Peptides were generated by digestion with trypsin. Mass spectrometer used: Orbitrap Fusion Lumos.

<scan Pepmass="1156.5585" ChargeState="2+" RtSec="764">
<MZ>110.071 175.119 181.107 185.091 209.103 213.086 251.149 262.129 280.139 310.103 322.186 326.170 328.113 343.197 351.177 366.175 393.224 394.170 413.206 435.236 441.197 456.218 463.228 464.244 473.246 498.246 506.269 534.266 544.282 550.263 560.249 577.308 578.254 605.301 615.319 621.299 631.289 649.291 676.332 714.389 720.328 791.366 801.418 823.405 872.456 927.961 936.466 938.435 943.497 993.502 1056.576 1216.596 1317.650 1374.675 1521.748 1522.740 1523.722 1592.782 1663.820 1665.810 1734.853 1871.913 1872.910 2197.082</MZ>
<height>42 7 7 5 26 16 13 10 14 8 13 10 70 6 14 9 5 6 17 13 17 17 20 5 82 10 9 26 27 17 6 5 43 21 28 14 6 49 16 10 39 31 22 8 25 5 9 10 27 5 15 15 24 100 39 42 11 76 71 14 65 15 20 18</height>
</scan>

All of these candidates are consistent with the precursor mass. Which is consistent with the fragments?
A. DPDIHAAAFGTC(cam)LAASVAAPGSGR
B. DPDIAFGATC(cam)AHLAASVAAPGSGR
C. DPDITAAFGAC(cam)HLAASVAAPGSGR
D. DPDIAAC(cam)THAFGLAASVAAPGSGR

The answer is DPDIHAAAFGTC(cam)LAASVAAPGSGR, option A.

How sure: 99%
Explained peaks: {"y1": 175.12, "y5": 473.25, "y6": 544.28, "y7": 615.32, "y8": 714.39, "y9": 801.42, "y10": 872.46, "y11": 943.50, "y12": 1056.58, "y13": 1216.60, "y14": 1317.65, "y15": 1374.68, "y16": 1521.75, "y17": 1592.78, "y18": 1663.82, "y19": 1734.85, "y20": 1871.91, "y20^2+": 936.47, "y23": 2197.08, "b2": 213.09, "b3": 328.11, "b4": 441.20, "b5": 578.25, "b6": 649.29, "b7": 720.33, "b8": 791.37, "b9": 938.44, "y5-17": 456.22, "y18-18^2+": 823.41, "b3-18": 310.10, "b5-18": 560.25, "a2": 185.09, "a5": 550.26, "a6": 621.30, "int(HA-28)": 181.11, "int(HA)": 209.10, "int(IH)": 251.15, "int(HAA)": 280.14, "int(IHA)": 322.19, "int(PDI)": 326.17, "int(LAAS)": 343.20, "int(HAAA)": 351.18, "int(DIH)": 366.18, "int(IHAA)": 393.22, "int(PDIH)": 463.23, "int(PDIHA)": 534.27, "int(PDIHAA)": 605.30, "imm(H)": 110.07, "y16 isotope": 1522.74, "y20 isotope": 1872.91}